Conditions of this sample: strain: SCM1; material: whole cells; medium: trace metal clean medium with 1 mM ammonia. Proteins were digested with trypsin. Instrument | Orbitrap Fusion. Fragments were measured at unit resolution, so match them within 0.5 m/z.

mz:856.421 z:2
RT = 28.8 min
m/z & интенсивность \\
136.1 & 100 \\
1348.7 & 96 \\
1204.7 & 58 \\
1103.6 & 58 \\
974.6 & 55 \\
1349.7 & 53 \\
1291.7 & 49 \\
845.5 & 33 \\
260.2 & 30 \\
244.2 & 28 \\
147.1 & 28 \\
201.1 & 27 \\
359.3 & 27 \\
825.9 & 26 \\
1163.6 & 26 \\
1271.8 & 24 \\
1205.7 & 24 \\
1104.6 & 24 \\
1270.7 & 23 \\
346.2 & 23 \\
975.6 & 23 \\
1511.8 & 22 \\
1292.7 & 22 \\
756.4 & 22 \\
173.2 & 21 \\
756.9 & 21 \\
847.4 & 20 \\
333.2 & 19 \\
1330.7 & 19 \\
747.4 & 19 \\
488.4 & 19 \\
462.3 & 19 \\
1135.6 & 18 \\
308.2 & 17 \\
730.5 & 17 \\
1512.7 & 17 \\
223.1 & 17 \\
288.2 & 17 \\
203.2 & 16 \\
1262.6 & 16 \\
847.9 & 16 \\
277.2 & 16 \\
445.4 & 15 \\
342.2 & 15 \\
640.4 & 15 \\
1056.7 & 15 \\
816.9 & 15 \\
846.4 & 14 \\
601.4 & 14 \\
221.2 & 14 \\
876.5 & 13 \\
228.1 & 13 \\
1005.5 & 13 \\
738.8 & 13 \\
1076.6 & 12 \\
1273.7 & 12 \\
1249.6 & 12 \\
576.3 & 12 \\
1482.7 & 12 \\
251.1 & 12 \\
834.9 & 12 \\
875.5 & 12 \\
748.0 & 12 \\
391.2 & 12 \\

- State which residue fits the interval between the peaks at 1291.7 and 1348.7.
  The separation is 57.0, consistent with glycine (G) at residue mass 57.0.

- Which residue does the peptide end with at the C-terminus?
  Lysine, K.

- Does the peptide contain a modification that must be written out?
  Nope.

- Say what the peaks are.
  147.1 y1 +K | 260.2 y2 +I | 359.3 y3 +V | 488.4 y4 +E | 601.4 y5 +L | 730.5 y6 +E | 845.5 y7 +D | 974.6 y8 +E | 1103.6 y9 +E | 1204.7 y10 +T | 1291.7 y11 +S | 1348.7 y12 +G | 1511.8 y13 +Y | 756.4 y13^2 | 201.1 b2 +LS | 342.2 y3-NH3 | 1273.7 y11-H2O | 346.2 b3-H2O | 173.2 a2 | 847.4 precursor-H2O^2 | 136.1 imm(Y) | 846.4 y7 13C | 975.6 y8 13C | 1104.6 y9 13C | 1205.7 y10 13C | 1292.7 y11 13C | 1349.7 y12 13C | 1512.7 y13 13C

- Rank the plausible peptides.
  1. LSYGSTEEDELEVIK (0.99)